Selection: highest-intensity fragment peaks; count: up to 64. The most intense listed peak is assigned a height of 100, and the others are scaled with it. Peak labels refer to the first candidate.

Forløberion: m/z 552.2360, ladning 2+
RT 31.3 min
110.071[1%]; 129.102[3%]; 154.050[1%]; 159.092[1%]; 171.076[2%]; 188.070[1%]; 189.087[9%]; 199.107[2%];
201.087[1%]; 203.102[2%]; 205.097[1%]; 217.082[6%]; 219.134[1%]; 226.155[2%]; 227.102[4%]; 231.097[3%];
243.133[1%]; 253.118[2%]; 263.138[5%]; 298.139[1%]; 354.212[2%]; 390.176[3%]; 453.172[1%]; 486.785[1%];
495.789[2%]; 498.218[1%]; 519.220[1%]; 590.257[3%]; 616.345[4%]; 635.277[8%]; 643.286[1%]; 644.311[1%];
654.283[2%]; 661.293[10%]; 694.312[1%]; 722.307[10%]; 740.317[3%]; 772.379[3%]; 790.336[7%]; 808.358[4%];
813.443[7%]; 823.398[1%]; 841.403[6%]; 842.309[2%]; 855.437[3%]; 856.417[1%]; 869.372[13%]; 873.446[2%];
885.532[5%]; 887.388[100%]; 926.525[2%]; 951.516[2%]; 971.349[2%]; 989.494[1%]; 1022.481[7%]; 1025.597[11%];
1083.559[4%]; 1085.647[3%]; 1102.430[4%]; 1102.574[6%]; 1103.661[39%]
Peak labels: y(2) +SF (253.118), y(3) +H (390.176), y(4) +E (519.220), y(5) +A (590.257), y(6) +A (661.293), y(7) +E (790.336), y(8) +P (887.388), b(2) +SE (217.082), y(6)-H2O (643.286), y(8)-H2O (869.372), a(2) (189.087), int EP-CO (199.107), int EA (201.087), int EP (227.102), int PEA (298.139), int PEAAE (498.218), int PEAAEH (635.277), imm(H) (110.071)
First choice: SEPEAAEHSF
Confidence: 99%
Could also be: none found
PTMs: none | Chemical formula: C47H66N12O19 | Theoretical neutral mass: 1102.4567 Da | Precursor error: +0.7 ppm | Species: Homo sapiens | Observed mass: 1102.457 Da | Order not shown by the fragments: S1-E2, S9-F10

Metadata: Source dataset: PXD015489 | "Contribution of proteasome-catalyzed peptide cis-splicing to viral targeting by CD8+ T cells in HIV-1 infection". The sample was taken from Homo sapiens. Recorded for this sample: strain: C8166; material: T cell line cells; treatment: uninfected; extract: HLA class I-bound peptides (W6/32 immunoprecipitation). Peptides analyzed as is, no protease digest. The instrument in this experiment was Orbitrap Fusion Lumos.